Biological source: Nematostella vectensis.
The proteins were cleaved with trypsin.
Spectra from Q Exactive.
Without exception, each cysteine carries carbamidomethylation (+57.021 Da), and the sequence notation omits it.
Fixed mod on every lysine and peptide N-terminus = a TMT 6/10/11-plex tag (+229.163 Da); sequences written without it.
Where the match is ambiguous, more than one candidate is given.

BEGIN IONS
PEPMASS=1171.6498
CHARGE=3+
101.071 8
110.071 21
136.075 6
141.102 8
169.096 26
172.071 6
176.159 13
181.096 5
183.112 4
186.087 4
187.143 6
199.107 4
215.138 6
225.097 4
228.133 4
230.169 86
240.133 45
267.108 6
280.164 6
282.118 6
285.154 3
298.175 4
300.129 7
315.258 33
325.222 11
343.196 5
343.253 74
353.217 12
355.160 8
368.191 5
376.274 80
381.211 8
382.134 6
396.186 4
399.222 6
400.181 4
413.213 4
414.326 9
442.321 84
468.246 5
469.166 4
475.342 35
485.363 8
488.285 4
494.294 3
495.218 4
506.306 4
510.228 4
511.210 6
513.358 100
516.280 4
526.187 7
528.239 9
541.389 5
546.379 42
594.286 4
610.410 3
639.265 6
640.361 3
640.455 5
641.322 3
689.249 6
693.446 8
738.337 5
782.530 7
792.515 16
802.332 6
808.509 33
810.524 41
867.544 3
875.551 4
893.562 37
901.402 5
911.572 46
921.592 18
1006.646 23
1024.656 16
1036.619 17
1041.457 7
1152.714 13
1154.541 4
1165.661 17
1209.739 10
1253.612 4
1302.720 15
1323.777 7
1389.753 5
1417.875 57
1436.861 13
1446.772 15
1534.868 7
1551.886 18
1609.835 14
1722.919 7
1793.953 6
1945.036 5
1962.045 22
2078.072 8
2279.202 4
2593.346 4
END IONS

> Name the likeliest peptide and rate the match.
IVAPTVTLQGNLDPAALYGSHEDIVYAVK, very strong

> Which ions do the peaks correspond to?
101.071: immonium Q; 110.071: immonium H; 136.075: immonium Y; 141.102: int AP-CO; 169.096: int AP; 172.071: int GN; 181.096: int PT-H2O; 186.087: int QG; 187.143: int TL-CO; 199.107: int PT; 215.138: int TL; 225.097: int SH; 228.133: int NL; 230.169: cleaved tag; 240.133: int PAA; 267.108: int HE; 280.164: int PTV-H2O; 282.118: int GSH; 285.154: int GNL; 298.175: int PTV; 300.129: int QGN; 315.258: a1; 343.196: int TLQ; 343.253: b1; 353.217: int PAAL; 355.160: int DPAA; 376.274: y1; 382.134: int HED; 399.222: int PTVT; 400.181: int GNLD; 413.213: int LQGN; 414.326: a2; 442.321: b2; 469.166: int SHED; 475.342: y2; 485.363: a3; 495.218: int HEDI; 513.358: b3; 516.280: int PAALY; 546.379: y3; 610.410: b4; 640.361: int PTVTLQ; 693.446: b5-H2O; 782.530: a6; 792.515: b6-H2O; 808.509: y5; 810.524: b6; 893.562: b7-H2O; 911.572: b7; 921.592: y6; 1006.646: b8-H2O; 1024.656: b8; 1036.619: y7; 1152.714: b9; 1165.661: y8; 1209.739: b10; 1302.720: y9; 1323.777: b11; 1389.753: y10; 1436.861: b12; 1446.772: y11; 1534.868: b13-NH3; 1551.886: b13; 1609.835: y12; 1722.919: y13; 1793.953: y14; 1962.045: y16

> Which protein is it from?
Uroporphyrinogen decarboxylase (NEMVEDRAFT_v1g190553, A7SJQ0), residues 291 to 319.